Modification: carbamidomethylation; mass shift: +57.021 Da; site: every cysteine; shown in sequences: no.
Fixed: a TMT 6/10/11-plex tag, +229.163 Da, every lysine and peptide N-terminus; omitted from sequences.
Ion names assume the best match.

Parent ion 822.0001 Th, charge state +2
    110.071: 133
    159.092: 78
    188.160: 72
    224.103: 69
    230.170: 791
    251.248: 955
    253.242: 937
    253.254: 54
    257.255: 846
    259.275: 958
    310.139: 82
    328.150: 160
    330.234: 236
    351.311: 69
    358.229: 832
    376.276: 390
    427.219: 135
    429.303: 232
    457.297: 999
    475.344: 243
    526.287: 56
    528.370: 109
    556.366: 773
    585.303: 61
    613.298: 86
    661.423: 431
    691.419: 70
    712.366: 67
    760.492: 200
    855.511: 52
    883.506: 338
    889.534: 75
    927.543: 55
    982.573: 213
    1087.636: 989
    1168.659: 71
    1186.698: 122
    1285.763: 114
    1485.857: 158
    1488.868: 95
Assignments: 376.276 is y1 +K, 475.344 is y2 +V, 661.423 is y3 +W, 760.492 is y4 +V, 889.534 is y5 +E, 1087.636 is y7 +PT, 1186.698 is y8 +V, 1285.763 is y9 +V, 358.229 is b1 +Q, 457.297 is b2 +V, 556.366 is b3 +V, 883.506 is b6 +PTE, 982.573 is b7 +V, 1168.659 is b8 +W, 330.234 is a1, 429.303 is a2, 528.370 is a3, 855.511 is a6, 310.139 is internal PTE-H2O, 328.150 is internal PTE, 427.219 is internal VPTE, 613.298 is internal PTEVW, 712.366 is internal PTEVWV, 159.092 is immonium W, 230.170 is intact tag
Ranking:
  QVVPTEVWVK (99%)
Modified residues: only the fixed ones
Elemental formula: C72[13C]8H129N15[15N]2O19
Theoretical neutral mass: 1641.9860 Da
Error: -0.2 ppm
Explained intensity: 63%
Backbone bonds with an ion: 8 of 9
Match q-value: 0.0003
Protein's organism: Mytilus galloprovincialis
Residues whose order the peaks leave open: P4-T5

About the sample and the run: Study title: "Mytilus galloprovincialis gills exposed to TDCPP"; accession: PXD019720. Biological source: Mytilus galloprovincialis. Sample details: run type: fraction series; material: gills; mixed conditions: control, solvent control (acetone) and TDCPP 10 µg/L at 7 and 28 days; extract: high pH reversed-phase peptide fraction; fraction: fraction 6. Digested with trypsin. Run on LTQ Orbitrap Elite.